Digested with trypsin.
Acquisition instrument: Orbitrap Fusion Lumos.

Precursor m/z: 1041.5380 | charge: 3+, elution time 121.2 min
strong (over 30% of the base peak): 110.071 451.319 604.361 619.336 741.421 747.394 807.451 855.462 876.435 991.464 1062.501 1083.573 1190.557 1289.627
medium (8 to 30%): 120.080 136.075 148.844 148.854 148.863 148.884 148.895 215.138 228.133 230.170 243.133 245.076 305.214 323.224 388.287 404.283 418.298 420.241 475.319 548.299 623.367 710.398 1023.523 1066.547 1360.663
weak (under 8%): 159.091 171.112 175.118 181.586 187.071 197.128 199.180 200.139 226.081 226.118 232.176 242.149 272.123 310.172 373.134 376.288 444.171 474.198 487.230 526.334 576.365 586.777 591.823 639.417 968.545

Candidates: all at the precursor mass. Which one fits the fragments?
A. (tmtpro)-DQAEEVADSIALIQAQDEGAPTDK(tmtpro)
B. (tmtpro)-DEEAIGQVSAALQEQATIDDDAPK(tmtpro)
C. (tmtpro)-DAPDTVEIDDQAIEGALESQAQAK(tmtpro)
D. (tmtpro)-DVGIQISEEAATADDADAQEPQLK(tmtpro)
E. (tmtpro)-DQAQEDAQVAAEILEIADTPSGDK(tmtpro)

The answer is E, (tmtpro)-DQAQEDAQVAAEILEIADTPSGDK(tmtpro).

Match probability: 99%
Fragment annotation: 171.112 [internal-VA], 187.071 [internal-DA], 200.139 [internal-QV-CO], 215.138 [internal-EI-CO], 228.133 [internal-QV], 242.149 [internal-VAA], 243.133 [internal-EI], 245.076 [internal-ED], 272.123 [internal-AAE], 305.214 [cleaved tag], 373.134 [internal-QED], 420.241 [b1], 444.171 [internal-AQED], 451.319 [y1], 548.299 [b2], 619.336 [b3], 623.367 [y3], 710.398 [y4], 747.394 [b4], 807.451 [y5], 876.435 [b5], 991.464 [b6], 1023.523 [y7], 1062.501 [b7], 1190.557 [b8], 1289.627 [b9], 1360.663 [b10]